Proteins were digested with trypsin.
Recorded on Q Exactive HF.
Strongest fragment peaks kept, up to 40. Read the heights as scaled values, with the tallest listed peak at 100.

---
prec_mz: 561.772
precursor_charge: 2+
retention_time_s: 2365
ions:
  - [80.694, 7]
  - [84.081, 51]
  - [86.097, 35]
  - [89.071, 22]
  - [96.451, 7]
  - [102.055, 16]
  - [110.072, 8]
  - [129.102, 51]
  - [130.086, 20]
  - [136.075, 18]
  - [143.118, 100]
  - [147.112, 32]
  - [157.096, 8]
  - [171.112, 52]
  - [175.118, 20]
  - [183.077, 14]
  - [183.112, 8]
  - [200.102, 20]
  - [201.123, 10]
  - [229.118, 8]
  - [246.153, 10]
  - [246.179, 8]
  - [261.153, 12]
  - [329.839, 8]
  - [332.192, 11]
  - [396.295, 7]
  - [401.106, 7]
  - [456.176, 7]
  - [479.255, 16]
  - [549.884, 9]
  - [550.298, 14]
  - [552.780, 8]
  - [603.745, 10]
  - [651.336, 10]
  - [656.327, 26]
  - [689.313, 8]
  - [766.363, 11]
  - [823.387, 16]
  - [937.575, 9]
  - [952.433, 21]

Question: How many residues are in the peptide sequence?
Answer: Residue count: 11.

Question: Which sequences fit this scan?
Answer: AVEGN(deam)TAFANK 99%

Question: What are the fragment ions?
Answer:
147.112	y1
261.153	y2
332.192	y3
479.255	y4
550.298	y5
651.336	y6
766.363	y7
823.387	y8
952.433	y9
171.112	b2
129.102	y1-H2O
130.086	y1-NH3
143.118	a2
552.780	prec-H2O++
201.123	int(VE-CO)
229.118	int(VE)
84.081	immonium K-NH3
102.055	immonium E

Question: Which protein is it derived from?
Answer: Superoxide dismutase (BATR1942_10825, A0ABM5LYY9), residues 42 to 52.

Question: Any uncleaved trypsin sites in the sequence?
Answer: No site was missed.

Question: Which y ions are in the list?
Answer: y1, y2, y3, y4, y5, y6, y7, y8 and y9.